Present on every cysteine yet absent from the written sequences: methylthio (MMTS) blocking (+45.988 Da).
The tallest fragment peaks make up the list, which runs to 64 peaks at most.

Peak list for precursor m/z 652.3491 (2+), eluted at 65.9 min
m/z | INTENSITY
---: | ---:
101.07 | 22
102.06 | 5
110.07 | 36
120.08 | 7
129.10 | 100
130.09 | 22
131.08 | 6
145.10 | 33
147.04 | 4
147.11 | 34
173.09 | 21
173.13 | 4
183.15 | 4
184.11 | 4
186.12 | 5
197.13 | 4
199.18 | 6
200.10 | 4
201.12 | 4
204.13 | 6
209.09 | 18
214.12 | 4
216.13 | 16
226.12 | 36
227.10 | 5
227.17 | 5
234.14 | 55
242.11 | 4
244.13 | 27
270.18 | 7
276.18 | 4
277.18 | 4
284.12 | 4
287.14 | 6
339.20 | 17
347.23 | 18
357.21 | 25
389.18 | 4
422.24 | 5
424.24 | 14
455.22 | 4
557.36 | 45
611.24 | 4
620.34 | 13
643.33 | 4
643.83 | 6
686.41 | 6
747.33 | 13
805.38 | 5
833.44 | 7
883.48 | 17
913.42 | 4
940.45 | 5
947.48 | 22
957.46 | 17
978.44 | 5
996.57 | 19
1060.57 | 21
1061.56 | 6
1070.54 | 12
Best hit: DKLNM(+15.99)EPLLSK - 99%
Elemental formula: C56H98N14O19S | Calculated mass: 1302.6853 Da | Precursor error: -1.3 ppm | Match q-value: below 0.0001 | Protein match: Arrestin-related trafficking adapter 3 (ALY2, P47029) | Protein positions: 902-912 | Taxon: Saccharomyces cerevisiae | Residues the ladder does not order: D1-K2, P7-L8
Fragment ions: 147.11: y1, 234.14: y2, 347.23: y3, 557.36: y5, 686.41: y6, 833.44: y7, 947.48: y8, 1060.57: y9, 244.13: b2, 357.21: b3, 747.33: b6, 957.46: b8, 1070.54: b9, 129.10: y1-H2O, 130.09: y1-NH3, 270.18: y5-H2O++, 883.48: y8-CH4SO, 996.57: y9-CH4SO, 226.12: b2-H2O, 227.10: b2-NH3, 339.20: b3-H2O, 940.45: b8-NH3, 216.13: a2, 620.34: precursor-CH4SO++, 643.83: precursor-NH3++, 173.13: internal LS-CO, 199.18: internal LL-CO, 201.12: internal LS, 227.17: internal LL, 102.06: imm E

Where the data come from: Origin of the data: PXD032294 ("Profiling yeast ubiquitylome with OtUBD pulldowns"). Sample from Saccharomyces cerevisiae. Conditions of this sample: material: whole cell lysate, affinity pulldown eluate; medium: YPD; time: mid-exponential phase. The peptides come from proteins digested with trypsin. Spectra were acquired on Q Exactive.